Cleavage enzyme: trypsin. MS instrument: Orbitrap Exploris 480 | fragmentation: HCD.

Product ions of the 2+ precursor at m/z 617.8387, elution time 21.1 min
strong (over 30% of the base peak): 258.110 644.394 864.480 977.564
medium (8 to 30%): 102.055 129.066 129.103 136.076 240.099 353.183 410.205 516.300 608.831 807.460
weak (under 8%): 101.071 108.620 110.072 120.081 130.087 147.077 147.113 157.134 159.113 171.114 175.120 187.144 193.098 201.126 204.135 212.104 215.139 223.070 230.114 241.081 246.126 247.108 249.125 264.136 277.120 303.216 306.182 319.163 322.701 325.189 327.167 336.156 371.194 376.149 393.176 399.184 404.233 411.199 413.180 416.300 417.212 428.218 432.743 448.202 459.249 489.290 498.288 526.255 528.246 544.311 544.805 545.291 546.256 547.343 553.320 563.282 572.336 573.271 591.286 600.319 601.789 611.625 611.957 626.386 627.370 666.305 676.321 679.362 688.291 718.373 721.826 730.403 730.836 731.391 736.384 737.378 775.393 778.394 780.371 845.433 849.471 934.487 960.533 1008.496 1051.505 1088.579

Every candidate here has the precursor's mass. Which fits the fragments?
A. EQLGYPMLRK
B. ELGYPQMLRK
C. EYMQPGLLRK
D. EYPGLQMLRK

The peptide is EQLGYPMLRK (A). Matched ions (b and y): 17 for A, 5 for B, 4 for C and 5 for D.

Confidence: 99%
Ion assignments:
147.113	y1
303.216	y2
416.300	y3
547.343	y4
644.394	y5
322.701	y5++
807.460	y6
404.233	y6++
864.480	y7
432.743	y7++
977.564	y8
489.290	y8++
553.320	y9++
258.110	b2
371.194	b3
428.218	b4
591.286	b5
129.103	y1-H2O
130.087	y1-NH3
627.370	y5-NH3
960.533	y8-NH3
544.805	y9-NH3++
240.099	b2-H2O
241.081	b2-NH3
353.183	b3-H2O
410.205	b4-H2O
573.271	b5-H2O
102.055	a1
230.114	a2
563.282	a5
608.831	p-H2O++
171.114	int LG
498.288	int PMLR
101.071	imm(Q)
136.076	imm(Y)
Probably mixed in: QYVEEGHYDGTIFHR (3+, m/z 617.62): y1 175.120, y3 459.249, y4 572.336, y6 730.403, y7 845.433, y8 1008.496